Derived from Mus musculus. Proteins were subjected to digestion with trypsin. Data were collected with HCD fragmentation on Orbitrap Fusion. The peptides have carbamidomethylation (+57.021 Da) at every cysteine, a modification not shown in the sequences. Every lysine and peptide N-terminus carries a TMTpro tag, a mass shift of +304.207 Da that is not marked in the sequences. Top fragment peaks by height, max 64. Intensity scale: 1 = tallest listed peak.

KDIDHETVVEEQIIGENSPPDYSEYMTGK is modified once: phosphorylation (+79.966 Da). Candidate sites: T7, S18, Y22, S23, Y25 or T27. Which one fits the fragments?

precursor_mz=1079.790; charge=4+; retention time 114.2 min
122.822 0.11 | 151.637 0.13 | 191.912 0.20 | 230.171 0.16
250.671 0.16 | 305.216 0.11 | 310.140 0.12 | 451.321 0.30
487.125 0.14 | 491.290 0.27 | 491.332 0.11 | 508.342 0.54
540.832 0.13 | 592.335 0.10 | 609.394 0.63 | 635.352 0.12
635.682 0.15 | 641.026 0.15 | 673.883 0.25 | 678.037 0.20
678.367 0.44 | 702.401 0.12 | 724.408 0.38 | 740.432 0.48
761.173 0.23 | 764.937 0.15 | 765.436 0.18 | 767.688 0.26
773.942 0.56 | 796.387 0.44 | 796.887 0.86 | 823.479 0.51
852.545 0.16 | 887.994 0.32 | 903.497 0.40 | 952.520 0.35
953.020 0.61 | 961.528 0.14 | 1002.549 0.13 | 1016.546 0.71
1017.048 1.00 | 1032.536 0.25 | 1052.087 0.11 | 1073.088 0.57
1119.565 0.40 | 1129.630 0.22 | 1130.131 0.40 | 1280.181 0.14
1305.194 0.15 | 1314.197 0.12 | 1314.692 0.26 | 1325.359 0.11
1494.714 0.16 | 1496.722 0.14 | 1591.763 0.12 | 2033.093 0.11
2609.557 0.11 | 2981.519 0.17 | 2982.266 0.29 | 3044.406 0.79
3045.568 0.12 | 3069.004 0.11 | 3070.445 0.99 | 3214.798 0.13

So it is S18: KDIDHETVVEEQIIGENS(ph)PPDYSEYMTGK. Checked against y11^2+ at 796.387, y10 at 1494.714 and y11 at 1591.763: S18 fits, no fit for Y22. For y11^2+ at 796.387, y7 at 1119.565 and y10 at 1494.714, S18 gives a match and placement on S23 gives none. Fits S18, not Y25: y11^2+ at 796.387, y5 at 903.497 and y7 at 1119.565.

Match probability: 99%
Matched peaks: b12^2+ isotope = 1017.048, b12^2+ = 1016.546, y3 = 609.394, b11^2+ isotope = 953.020, b13^2+ = 1073.088, b8^2+ = 773.942, y2 = 508.342, b9^2+ = 823.479, y4 = 740.432, y11^2+ = 796.387, b12^3+ isotope = 678.367, b14^2+ isotope = 1130.131, y7 = 1119.565, y5 = 903.497, b7^2+ = 724.408, b11^2+ = 952.520, b10^2+ = 887.994, y1 = 451.321, b18-H3PO4^2+ isotope = 1314.692, b6^2+ = 673.883, y6 = 1032.536, b14^2+ = 1129.630, b12^3+ = 678.037, b8-NH3^2+ = 765.436, y10 = 1494.714, b2 = 852.545, b11^3+ isotope = 635.682, b8-H2O^2+ = 764.937, b4^2+ = 540.832, b18-H3PO4^2+ = 1314.197, y11 = 1591.763, internal-PPD = 310.140, b11^3+ = 635.352, whole tag = 305.216, b10^3+ = 592.335